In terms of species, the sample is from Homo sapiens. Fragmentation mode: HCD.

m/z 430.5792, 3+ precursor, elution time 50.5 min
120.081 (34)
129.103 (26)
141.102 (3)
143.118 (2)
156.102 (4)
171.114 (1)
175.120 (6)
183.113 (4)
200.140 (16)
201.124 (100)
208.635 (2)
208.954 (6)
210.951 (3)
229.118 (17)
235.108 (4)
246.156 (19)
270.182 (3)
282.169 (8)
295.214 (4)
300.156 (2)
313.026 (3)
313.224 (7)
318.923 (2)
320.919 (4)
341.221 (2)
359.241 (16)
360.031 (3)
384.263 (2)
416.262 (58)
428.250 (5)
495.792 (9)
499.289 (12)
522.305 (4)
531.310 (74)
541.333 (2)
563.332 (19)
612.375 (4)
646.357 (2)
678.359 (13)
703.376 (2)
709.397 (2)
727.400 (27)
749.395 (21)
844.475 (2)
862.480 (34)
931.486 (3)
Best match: GELKLADFGLAR 60%; or GQ[+0.9840]IKLADFGLAR 20%; or GQ[+0.9840]LKIADFGLAR 10%
Measured neutral mass: 1288.716 Da
Ion assignments under the best match:
immonium F 120.081
internal GL-CO 143.118
internal GL 171.114
y1 175.120
y4²⁺ 208.635
y2 246.156
y5²⁺ 282.169
b3 300.156
internal KLA 313.224
y3 359.241
y4 416.262
b4 428.250
y9²⁺ 495.792
b5 541.333
y5 563.332
b6 612.375
y6 678.359
b7 727.400
y7 749.395
y8-H2O 844.475
y8 862.480
b9 931.486